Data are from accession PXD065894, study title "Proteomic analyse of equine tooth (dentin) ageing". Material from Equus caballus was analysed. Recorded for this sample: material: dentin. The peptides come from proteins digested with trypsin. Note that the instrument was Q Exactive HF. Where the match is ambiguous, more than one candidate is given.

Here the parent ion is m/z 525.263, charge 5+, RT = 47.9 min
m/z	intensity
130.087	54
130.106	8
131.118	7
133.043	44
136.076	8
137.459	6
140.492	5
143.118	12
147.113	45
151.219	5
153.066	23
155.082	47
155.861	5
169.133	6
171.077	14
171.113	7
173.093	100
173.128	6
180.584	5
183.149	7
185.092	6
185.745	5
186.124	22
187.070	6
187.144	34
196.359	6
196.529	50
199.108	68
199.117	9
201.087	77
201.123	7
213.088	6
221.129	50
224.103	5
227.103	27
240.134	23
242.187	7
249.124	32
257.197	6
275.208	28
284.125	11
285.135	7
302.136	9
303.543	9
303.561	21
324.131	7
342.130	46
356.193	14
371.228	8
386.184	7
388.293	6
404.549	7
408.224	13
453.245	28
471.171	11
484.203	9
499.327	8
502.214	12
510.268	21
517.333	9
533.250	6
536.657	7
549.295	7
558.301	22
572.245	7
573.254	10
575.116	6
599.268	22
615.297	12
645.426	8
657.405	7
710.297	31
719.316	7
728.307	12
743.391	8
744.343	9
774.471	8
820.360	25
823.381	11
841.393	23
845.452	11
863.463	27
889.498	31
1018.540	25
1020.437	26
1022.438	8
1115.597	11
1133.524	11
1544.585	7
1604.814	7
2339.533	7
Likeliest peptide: AETFTFHADIC(+57.02)TLPEDEKQ(+0.98)IKK [almost certain]
Elemental formula: C116H180N28O39S; Calculated mass: 2621.2683 Da; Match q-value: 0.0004; Protein: Albumin (ALB, P35747); Order not shown by the fragments: A1-E2, F4-D9, C11-L13
Peak annotations: 130.087 y(1)-NH3 | 133.043 imm C(cam) | 147.113 y(1) | 173.093 a(2) | 201.087 b(2) | 257.197 y(2)-H2O | 275.208 y(2) | 284.125 b(3)-H2O | 302.136 b(3) | 324.131 internal HAD | 342.130 internal PED | 371.228 internal KQ(+0.98)I | 386.184 internal TFH | 388.293 y(3) | 471.171 internal PEDE | 499.327 y(4)-H2O | 502.214 internal EDEK | 517.333 y(4) | 533.250 internal FTFH | 549.295 y(9)-H2O^2+ | 558.301 y(9)^2+ | 599.268 internal PEDEK | 645.426 y(5) | 728.307 internal PEDEKQ(+0.98) | 774.471 y(6) | 889.498 y(7) | 1018.540 y(8) | 1020.437 b(9) | 1115.597 y(9) | 1133.524 b(10)